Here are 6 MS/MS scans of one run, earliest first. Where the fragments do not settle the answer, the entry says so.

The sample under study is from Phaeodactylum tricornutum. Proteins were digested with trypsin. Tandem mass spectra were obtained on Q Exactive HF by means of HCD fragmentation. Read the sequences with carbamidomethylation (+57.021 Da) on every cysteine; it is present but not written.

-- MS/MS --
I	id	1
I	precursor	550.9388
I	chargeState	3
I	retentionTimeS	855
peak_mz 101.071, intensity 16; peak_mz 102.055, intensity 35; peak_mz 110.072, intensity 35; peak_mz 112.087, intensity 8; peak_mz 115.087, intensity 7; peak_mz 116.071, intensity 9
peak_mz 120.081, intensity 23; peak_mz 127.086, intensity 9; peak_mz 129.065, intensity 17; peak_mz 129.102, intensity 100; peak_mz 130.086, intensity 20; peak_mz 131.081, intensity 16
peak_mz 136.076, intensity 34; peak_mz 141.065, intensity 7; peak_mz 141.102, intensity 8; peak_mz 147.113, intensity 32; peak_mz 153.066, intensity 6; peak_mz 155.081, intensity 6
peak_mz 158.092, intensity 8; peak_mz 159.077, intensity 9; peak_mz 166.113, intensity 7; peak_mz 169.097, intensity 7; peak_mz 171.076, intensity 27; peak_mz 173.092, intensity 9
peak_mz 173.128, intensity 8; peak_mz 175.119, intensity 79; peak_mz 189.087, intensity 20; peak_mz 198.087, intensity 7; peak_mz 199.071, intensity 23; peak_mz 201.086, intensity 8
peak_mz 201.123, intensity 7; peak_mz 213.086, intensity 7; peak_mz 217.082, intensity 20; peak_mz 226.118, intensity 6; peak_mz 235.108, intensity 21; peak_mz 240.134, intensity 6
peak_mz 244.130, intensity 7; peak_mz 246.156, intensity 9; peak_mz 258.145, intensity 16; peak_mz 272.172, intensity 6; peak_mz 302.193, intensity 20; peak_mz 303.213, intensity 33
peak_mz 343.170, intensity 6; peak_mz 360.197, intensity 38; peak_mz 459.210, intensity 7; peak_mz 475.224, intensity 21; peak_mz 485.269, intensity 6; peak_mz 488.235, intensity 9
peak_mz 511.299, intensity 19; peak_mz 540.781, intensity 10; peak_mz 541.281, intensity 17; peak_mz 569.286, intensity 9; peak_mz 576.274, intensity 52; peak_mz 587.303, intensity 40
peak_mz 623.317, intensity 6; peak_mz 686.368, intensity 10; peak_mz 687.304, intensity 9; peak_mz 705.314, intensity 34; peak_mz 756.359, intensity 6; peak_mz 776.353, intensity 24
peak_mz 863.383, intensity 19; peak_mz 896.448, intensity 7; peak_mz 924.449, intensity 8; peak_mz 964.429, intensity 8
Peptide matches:
1) KEETVVTSAETDNAR with an M+1 precursor (99%)
Bonds covered: 12 of 14
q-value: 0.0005
Interpreted peaks: y1 at 175.119, y2 at 246.156, y3 at 360.197, y4 at 475.224, y5 at 576.274, y6 at 705.314, y7 at 776.353, y8 at 863.383, y9 at 964.429, b2 at 258.145, b4 at 488.235, b5 at 587.303, b6 at 686.368, y1-NH3 at 158.092, y3-NH3 at 343.170, y6-H2O at 687.304, b2-H2O at 240.134, b5-H2O at 569.286, int EETV at 459.210, imm E at 102.055, imm R-NH3 at 112.087

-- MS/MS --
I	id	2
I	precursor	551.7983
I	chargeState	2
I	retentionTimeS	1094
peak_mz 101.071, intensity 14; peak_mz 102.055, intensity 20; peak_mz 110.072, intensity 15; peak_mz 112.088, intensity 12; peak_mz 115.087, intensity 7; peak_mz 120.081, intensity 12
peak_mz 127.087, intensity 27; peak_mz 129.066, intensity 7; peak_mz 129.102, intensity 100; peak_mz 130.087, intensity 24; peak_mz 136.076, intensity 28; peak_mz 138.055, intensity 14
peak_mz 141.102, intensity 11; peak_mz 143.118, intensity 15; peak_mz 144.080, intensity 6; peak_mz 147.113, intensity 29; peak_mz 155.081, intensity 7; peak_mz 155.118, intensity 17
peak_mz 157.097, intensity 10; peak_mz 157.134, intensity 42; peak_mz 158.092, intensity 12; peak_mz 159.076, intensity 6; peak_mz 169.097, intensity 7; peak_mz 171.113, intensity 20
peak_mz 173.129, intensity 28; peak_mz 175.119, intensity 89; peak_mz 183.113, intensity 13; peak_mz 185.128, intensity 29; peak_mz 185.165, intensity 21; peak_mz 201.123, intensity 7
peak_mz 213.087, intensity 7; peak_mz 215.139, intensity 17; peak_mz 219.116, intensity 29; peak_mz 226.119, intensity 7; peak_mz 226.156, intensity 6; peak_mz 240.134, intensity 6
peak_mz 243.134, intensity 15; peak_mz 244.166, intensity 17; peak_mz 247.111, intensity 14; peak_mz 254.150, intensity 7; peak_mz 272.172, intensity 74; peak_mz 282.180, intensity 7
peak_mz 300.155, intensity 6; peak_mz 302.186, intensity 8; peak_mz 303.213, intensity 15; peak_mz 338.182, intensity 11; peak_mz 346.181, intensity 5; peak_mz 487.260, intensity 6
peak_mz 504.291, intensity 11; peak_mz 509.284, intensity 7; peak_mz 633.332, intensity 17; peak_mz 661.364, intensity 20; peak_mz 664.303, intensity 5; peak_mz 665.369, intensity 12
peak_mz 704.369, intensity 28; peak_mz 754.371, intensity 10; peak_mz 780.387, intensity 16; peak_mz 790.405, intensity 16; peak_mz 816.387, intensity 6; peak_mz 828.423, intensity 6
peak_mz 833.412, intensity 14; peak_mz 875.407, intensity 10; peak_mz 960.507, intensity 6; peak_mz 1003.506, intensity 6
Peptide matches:
1) VGLEAESK(carb)AR (85%)
2) other (15%)
Bonds covered: 6 of 9
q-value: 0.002
Interpreted peaks: y1 at 175.119, y4 at 504.291, y5 at 633.332, y6 at 704.369, y7 at 833.412, b2 at 157.097, y1-NH3 at 158.092, y4-NH3 at 487.260, y7-NH3 at 816.387, a2 at 129.102, int GLE at 300.155, imm E at 102.055, imm R-NH3 at 112.088

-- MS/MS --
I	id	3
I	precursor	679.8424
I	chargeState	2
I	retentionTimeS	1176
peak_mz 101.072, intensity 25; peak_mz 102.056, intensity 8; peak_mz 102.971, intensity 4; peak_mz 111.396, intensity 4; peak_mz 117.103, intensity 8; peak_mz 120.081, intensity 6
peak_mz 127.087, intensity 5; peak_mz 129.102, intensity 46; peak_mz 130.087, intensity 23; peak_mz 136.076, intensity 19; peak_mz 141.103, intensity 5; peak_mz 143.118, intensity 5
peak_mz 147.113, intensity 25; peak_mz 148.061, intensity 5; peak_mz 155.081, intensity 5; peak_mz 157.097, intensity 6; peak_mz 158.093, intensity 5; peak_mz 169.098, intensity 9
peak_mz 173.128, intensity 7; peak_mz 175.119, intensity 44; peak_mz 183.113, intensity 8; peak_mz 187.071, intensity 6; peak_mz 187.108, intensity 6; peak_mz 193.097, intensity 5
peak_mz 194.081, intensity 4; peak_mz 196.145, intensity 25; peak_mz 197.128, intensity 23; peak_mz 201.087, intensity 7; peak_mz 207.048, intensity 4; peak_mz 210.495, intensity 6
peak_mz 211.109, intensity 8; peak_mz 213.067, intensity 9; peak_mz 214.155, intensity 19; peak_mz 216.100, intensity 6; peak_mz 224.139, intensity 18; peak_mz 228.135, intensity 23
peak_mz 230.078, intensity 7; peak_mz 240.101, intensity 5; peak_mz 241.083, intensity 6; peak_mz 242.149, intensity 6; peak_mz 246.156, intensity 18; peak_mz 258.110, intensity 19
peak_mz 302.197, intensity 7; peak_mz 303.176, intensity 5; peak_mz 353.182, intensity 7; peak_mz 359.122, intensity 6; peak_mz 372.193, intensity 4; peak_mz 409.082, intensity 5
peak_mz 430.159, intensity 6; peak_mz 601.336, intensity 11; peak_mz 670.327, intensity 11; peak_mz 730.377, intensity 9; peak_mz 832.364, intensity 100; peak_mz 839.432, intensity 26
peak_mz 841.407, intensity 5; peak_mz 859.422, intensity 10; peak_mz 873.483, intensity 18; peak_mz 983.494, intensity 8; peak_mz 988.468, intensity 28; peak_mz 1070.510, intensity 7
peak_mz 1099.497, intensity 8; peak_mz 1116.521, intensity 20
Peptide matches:
1) QLQEEENQLAR with an M+1 precursor (99%)
Bonds covered: 7 of 10
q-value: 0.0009
Interpreted peaks: y1 at 175.119, y2 at 246.156, y5 at 601.336, y6 at 730.377, y7 at 859.422, y8 at 988.468, y9 at 1116.521, b2 at 242.149, y1-NH3 at 158.093, y7-H2O at 841.407, y9-NH3 at 1099.497, b2-H2O at 224.139, b3-NH3 at 353.182, a1 at 101.072, a2 at 214.155, p-H2O++ at 670.327, imm E at 102.056

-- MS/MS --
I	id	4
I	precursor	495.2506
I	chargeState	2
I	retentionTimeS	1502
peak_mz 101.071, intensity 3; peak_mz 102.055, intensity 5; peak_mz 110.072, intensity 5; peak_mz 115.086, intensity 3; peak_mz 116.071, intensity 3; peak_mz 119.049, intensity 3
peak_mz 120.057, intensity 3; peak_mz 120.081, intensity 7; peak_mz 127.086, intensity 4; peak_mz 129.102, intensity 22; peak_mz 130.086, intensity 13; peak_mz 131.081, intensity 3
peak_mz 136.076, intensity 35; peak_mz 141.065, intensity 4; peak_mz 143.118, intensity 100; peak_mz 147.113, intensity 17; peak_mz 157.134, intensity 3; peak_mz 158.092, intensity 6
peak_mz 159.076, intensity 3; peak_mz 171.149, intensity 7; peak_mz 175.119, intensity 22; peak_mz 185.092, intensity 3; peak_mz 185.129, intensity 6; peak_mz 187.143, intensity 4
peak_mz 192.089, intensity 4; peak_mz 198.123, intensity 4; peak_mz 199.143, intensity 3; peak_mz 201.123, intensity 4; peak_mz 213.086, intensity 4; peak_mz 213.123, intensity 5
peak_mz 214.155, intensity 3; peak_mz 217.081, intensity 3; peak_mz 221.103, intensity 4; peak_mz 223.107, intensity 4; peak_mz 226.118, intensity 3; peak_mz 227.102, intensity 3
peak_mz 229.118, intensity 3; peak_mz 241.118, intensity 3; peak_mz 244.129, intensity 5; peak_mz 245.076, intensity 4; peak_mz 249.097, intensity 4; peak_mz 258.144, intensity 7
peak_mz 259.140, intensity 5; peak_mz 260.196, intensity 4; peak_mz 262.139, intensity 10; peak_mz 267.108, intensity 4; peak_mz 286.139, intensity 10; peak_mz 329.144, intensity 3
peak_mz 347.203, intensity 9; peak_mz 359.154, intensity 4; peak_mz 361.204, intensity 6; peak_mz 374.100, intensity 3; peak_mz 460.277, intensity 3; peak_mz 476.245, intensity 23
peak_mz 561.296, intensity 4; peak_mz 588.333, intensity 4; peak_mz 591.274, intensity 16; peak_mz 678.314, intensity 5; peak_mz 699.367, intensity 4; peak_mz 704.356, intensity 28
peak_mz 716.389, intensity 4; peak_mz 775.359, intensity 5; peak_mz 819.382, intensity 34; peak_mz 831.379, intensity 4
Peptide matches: no peptide assigned

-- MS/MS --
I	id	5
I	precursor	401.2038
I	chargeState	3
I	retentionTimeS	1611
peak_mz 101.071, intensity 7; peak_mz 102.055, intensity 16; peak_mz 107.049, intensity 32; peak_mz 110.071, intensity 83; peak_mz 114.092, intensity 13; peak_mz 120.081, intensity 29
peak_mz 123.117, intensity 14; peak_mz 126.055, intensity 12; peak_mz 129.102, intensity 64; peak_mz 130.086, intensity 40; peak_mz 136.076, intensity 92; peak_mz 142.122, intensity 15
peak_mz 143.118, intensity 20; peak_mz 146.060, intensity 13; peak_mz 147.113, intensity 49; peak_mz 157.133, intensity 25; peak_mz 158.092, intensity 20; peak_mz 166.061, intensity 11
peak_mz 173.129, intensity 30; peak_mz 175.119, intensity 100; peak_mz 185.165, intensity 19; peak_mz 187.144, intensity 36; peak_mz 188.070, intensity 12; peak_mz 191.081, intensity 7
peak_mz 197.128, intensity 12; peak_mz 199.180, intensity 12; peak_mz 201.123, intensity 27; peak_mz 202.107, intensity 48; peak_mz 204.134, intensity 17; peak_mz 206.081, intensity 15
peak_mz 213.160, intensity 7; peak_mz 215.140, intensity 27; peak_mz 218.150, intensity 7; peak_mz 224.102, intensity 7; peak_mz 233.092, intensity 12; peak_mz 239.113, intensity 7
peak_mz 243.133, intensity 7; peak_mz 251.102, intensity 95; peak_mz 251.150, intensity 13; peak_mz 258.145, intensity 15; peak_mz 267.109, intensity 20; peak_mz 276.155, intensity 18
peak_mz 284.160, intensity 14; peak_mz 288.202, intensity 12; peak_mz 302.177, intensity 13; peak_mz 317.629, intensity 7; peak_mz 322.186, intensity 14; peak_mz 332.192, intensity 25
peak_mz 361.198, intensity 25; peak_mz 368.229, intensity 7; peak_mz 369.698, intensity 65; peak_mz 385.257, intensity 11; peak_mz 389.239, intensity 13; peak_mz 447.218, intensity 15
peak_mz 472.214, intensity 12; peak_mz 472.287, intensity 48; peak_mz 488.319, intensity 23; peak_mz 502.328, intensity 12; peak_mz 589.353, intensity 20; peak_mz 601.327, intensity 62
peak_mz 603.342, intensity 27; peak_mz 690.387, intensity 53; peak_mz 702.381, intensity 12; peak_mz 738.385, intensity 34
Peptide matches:
1) DYAIHESPIR with an M+1 precursor (99%)
Bonds covered: 6 of 9
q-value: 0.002
Interpreted peaks: y1 at 175.119, y2 at 288.202, y3 at 385.257, y4 at 472.287, y5 at 601.327, y6 at 738.385, y6++ at 369.698, y1-NH3 at 158.092, y3-NH3 at 368.229, a2 at 251.102, int AIH at 322.186, imm E at 102.055, imm H at 110.071, imm Y at 136.076

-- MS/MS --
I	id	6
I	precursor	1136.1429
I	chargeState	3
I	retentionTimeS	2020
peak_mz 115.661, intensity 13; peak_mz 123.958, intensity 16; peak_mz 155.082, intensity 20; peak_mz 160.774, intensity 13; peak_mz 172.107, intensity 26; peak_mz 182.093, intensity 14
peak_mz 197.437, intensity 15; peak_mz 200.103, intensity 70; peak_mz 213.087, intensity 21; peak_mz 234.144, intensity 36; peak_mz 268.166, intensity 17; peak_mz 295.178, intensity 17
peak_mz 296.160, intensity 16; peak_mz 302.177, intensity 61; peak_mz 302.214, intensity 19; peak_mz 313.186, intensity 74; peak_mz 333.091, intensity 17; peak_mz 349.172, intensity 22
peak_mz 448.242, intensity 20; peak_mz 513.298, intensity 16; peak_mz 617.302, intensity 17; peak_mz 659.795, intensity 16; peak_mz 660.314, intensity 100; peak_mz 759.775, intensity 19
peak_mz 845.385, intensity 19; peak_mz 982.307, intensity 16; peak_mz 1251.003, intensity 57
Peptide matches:
1) QAIVDTYDPPSNDSSDDHTSGDGADNAPDVDSK with an M+1 precursor (40%)
2) QAIVDTYDPPSN(deam)DSSDDHTSGDGADNAPDVDSK (15%)
3) other (45%)
Interpreted peaks (top candidate): y2 at 234.144, y3 at 349.172, y4 at 448.242, y6 at 660.314, y8 at 845.385, b2 at 200.103, b3 at 313.186, b2-H2O at 182.093, b3-H2O at 295.178, b3-NH3 at 296.160, a2 at 172.107, int DP at 213.087